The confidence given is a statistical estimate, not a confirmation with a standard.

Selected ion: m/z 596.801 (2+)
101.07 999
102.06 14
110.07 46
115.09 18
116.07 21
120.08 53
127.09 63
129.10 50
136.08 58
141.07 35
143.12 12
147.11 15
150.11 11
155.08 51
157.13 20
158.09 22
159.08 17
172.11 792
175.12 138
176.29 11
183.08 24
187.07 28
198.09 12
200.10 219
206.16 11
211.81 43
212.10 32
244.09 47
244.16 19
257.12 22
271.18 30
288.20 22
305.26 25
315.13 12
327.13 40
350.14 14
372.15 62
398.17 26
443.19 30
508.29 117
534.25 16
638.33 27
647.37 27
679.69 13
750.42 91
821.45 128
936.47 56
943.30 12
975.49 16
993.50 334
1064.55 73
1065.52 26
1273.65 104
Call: [Carbamidomethyl]-AAGDAIEGYIR (confidence 80%)
Peaks accounted for:
a1: 101.07
E immonium: 102.06
Y immonium: 136.08
y1-NH3: 158.09
internal-DA-CO: 159.08
a2: 172.11
y1: 175.12
internal-DA: 187.07
b2: 200.10
internal-AGD: 244.09
b3: 257.12
y2-NH3: 271.18
y2: 288.20
internal-AGDA: 315.13
internal-EGY: 350.14
b4: 372.15
b5: 443.19
y4: 508.29
y6: 750.42
y7: 821.45
y8: 936.47
y9-H2O: 975.49
y9: 993.50
y10: 1064.55

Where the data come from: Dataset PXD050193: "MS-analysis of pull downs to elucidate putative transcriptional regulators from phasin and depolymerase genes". The specimen is from Cupriavidus necator H16. Experimental condition: strain: Re2058/pCB113 (derived from H16); material: promoter pull-down eluate from crude protein extract; medium: mineral salts medium with canola oil and urea; treatment: promoter DNA pull-down. Digested with trypsin. The measurements were made on Q Exactive HF. The software merged each recognised isotope cluster into one peak at charge 1.